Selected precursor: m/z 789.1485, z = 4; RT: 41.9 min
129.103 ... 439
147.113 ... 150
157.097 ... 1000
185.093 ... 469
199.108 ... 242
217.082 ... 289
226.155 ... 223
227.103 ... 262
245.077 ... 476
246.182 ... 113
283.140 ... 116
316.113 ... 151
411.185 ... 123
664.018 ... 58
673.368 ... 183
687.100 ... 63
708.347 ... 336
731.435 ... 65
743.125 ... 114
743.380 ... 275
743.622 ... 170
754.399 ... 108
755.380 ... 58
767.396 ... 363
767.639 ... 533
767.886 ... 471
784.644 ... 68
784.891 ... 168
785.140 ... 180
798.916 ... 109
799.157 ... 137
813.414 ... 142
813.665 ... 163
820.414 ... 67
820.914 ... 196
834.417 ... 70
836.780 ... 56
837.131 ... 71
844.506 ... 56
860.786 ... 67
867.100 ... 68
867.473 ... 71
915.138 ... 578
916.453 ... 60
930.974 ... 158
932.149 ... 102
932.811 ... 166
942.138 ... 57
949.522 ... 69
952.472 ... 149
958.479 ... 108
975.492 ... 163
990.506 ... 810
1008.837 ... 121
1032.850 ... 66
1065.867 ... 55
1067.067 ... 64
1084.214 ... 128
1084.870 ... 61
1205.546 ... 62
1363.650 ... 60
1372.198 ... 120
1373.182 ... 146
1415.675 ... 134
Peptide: SPPEPEKEEAAKEEATKEEEAIKEEVVK
Assignment confidence: 0.90
PTMs: none
Chemical formula: C135H221N33O53
Theoretical neutral mass: 3152.5612 Da
Precursor error: +1.2 ppm
Matched intensity: 41%
Cleavages seen: 7 of 27
Taxon: Homo sapiens
Observed mass: 3152.565 Da
Labelled peaks: 129.10 y1-18, 147.11 y1, 157.10 a2, 185.09 b2, 246.18 y2, 411.19 b4, 731.44 y6, 743.13 y26(4+), 743.38 y26(4+) 13C, 784.64 parent-18(4+), 784.89 parent-17(4+), 785.14 parent-17(4+) 13C, 844.51 y7, 915.14 y24(3+), 930.97 y16(2+), 990.51 y26(3+), 1372.20 y24(2+)

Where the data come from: Sample origin: Homo sapiens. Fragmentation used: HCD.